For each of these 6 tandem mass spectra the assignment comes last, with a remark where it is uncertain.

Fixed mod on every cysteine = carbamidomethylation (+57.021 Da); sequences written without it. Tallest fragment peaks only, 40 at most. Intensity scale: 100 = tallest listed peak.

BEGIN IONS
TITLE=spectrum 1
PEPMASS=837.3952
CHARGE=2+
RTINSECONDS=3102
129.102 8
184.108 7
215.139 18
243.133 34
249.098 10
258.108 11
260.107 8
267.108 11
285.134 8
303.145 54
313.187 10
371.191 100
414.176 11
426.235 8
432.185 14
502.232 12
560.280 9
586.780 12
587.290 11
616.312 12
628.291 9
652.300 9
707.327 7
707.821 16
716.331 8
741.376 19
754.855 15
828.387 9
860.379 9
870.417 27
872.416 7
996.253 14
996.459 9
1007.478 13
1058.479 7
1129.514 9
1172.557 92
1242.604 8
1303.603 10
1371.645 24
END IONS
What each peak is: 303.145 y2 +HF; 432.185 y3 +E; 616.312 y5 +AI; 860.379 y7 +ED; 1172.557 y10 +PSK; 586.780 y10^2+; 1303.603 y11 +M; 652.300 y11^2+; 716.331 y12^2+ +Q; 243.133 b2 +LE; 371.191 b3 +Q; 502.232 b4 +M; 1058.479 b9; 1129.514 b10 +A; 1242.604 b11 +I; 1371.645 b12 +E; 754.855 b13^2+ +H; 285.134 y2-H2O; 414.176 y3-H2O; 707.327 y12-H2O^2+; 707.821 y12-NH3^2+; 215.139 a2; 828.387 prec-H2O^2+; 249.098 internal EH-H2O; 258.108 internal EQ; 260.107 internal QM; 267.108 internal EH; 313.187 internal PSK; 628.291 internal PSKEDA
Candidate peptides:
#1 LEQMPSKEDAIEHF (prob. 99%)
Monoisotopic mass: 1672.7767 Da
Precursor error: -0.5 ppm
Matched intensity: 81%
Order taken from the database: L1-E2, P5-K7, E8-D9

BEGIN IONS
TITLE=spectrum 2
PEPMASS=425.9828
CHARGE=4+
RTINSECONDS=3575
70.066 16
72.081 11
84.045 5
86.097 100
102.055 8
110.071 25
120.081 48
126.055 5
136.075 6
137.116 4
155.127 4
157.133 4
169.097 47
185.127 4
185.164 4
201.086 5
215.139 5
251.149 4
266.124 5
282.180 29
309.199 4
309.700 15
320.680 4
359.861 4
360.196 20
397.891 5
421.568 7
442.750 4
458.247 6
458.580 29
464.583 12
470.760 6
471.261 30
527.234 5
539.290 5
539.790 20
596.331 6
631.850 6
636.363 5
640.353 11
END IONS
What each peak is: 631.850 y11^2+; 421.568 y11^3+; 464.583 y12^3+ +Q[Deamidated]; 70.066 imm. P; 72.081 imm. V; 86.097 imm. L/I; 110.071 imm. H; 136.075 imm. Y
Candidate peptides:
#1 VPIQ[Deamidated]AIHSMSYKVAR (prob. 35%)

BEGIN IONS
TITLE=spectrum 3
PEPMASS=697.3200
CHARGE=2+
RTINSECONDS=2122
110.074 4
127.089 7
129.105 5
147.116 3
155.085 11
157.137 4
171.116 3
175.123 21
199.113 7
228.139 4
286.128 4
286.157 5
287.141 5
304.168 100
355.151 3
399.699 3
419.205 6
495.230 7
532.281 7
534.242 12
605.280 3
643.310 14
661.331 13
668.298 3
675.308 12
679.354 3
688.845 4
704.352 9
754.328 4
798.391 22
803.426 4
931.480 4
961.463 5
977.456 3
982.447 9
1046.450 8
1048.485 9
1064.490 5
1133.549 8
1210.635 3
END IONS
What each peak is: 532.281 y4; 1048.485 y8; 643.310 y5-H2O; 110.074 imm. H
Candidate peptides:
#1 [Acetyl]-VGFSYHEVEER (prob. 60%)

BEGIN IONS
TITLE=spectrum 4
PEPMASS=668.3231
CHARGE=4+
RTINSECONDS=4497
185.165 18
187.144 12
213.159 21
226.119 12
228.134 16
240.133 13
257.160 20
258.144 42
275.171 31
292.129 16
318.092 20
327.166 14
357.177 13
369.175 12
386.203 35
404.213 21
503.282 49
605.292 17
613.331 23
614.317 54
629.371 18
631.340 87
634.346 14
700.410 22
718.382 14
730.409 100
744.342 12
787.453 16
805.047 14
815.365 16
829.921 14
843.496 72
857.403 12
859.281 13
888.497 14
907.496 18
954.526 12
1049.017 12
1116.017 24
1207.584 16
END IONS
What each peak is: 275.171 y2 +QK; 404.213 y3 +E; 503.282 y4 +V; 631.340 y5 +Q; 730.409 y6 +V; 843.496 y7 +L; 257.160 y2-H2O; 258.144 y2-NH3; 386.203 y3-H2O; 613.331 y5-H2O; 614.317 y5-NH3; 954.526 y8-NH3; 185.165 internal LV-CO; 213.159 internal LV; 228.134 internal VQ; 292.129 internal YQ; 357.177 internal QVE
Candidate peptides:
#1 [Acetyl]-VCICFYQHKEEYQLVQVEQK (prob. 90%)
Monoisotopic mass: 2669.2618 Da
Precursor error: +0.6 ppm
Matched intensity: 64%
Order taken from the database: V1-Q13, Q19-K20

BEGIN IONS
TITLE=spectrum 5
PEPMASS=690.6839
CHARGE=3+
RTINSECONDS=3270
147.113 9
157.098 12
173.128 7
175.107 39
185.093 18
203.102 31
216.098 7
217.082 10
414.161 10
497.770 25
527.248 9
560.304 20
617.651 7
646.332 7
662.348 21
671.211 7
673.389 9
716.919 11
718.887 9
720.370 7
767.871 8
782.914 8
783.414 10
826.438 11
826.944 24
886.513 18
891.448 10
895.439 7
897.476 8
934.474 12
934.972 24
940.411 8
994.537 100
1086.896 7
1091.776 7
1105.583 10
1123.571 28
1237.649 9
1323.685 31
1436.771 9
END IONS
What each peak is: 147.113 y1 +K; 560.304 y5; 673.389 y6 +I; 897.476 y8 +SH; 994.537 y9 +P; 497.770 y9^2+; 1123.571 y10 +E; 1323.685 y12 +SL; 662.348 y12^2+; 1436.771 y13 +L; 718.887 y13^2+; 782.914 y15^2+ +GA; 826.438 y16^2+ +S; 934.474 y18^2+ +SE; 203.102 b2 +TT; 185.093 b2-H2O; 175.107 a2; 216.098 internal SGA; 217.082 internal SE; 783.414 y15^2+ iso1; 934.972 y18^2+ iso1
Candidate peptides:
#1 TTSESGALSLEPSHIGDLQK (prob. 99%)
Monoisotopic mass: 2069.0277 Da
Precursor error: +1.1 ppm
Matched intensity: 71%
Order taken from the database: S3-E4, G6-A7, S9-L10, S13-H14, G16-Q19

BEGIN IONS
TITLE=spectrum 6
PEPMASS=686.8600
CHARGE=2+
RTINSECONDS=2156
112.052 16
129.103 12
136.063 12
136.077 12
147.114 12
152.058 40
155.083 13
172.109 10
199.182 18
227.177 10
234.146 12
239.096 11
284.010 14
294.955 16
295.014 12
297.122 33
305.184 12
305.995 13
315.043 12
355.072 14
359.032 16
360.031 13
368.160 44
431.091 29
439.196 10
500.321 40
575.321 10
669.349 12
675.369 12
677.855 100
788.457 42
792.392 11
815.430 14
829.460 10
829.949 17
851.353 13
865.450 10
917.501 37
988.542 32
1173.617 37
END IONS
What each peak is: 147.114 y1 +K; 234.146 y2 +S; 305.184 y3 +A; 675.369 y6 +QEL; 788.457 y7 +I; 917.501 y8 +E; 988.542 y9 +A; 1173.617 y12 +GGA; 129.103 y1-H2O; 297.122 b4-NH3; 368.160 b5-NH3; 439.196 b6-NH3; 172.109 a2; 677.855 prec-H2O^2+
Candidate peptides:
#1 QAGGAAEIQELASK (prob. 99%)
Monoisotopic mass: 1371.6994 Da
Precursor error: +4.4 ppm
Matched intensity: 50%
Order taken from the database: Q1-A2, G3-A5, Q9-L11

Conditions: Derived from Homo sapiens. Precursors were fragmented using HCD.